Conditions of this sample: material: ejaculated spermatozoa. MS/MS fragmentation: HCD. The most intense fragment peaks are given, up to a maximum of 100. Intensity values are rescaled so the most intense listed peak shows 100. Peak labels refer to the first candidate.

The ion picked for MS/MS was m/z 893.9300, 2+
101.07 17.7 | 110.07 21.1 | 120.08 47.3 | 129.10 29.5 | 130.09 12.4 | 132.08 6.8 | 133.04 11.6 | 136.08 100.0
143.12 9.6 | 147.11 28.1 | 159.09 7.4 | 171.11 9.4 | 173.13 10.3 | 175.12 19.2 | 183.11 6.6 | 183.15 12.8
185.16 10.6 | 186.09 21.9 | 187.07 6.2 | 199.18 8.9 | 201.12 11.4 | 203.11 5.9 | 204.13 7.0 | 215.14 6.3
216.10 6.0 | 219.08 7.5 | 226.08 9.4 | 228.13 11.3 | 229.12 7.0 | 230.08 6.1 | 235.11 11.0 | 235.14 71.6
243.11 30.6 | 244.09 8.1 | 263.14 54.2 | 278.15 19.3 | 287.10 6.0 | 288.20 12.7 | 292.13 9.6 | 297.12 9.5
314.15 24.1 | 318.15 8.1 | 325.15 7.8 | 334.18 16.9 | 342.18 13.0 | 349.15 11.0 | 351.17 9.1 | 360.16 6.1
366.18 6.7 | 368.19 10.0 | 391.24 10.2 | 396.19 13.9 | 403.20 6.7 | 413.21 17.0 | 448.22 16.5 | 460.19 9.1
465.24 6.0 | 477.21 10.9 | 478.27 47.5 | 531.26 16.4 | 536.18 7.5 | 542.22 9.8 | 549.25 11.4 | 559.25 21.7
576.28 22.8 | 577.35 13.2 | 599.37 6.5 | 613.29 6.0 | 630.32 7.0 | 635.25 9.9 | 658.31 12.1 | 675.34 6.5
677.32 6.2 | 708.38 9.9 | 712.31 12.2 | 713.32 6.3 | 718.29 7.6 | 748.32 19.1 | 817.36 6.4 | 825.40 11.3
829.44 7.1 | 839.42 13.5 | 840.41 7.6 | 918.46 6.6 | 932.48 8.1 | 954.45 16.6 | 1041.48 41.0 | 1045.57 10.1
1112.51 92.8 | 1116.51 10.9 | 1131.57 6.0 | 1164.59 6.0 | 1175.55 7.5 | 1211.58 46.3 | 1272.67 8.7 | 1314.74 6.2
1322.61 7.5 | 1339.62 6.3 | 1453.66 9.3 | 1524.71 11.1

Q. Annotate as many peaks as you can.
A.
147.11,y1
278.15,y2
391.24,y3
478.27,y4
708.38,y6
839.42,y7
954.45,y8
1041.48,y9
1112.51,y10
1211.58,y11
1524.71,y14
263.14,b2
334.18,b3
448.22,b4
576.28,b5
675.34,b6
129.10,y1-H2O
130.09,y1-NH3
1322.61,y12-NH3
559.25,b5-NH3
658.31,b6-NH3
235.14,a2
143.12,internal-VA-CO
171.11,internal-VA
173.13,internal-SL-CO
183.11,internal-SL-H2O
186.09,internal-AN
201.12,internal-SL
228.13,internal-QV
235.11,internal-YA
243.11,internal-NQ
314.15,internal-ANQ
318.15,internal-MVS
342.18,internal-NQV
349.15,internal-YAN
413.21,internal-ANQV
477.21,internal-YANQ
101.07,immonium Q
136.08,immonium Y

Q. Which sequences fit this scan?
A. VYANQVASDMMVSLMK [firm, 99%]

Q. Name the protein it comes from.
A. A-kinase anchor protein 4 (AKAP4, Q5JQC9), residues 335 to 350.

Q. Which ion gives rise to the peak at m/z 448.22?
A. Ion: b4. m/z: 448.22. Corresponds to the first 4 residues (VYAN), charge 1+.

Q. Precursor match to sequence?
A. m/z calculated: 893.9305. Resulting error: -0.5 ppm.

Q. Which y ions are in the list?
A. y1, y2, y3, y4, y6, y7, y8, y9, y10, y11 and y14.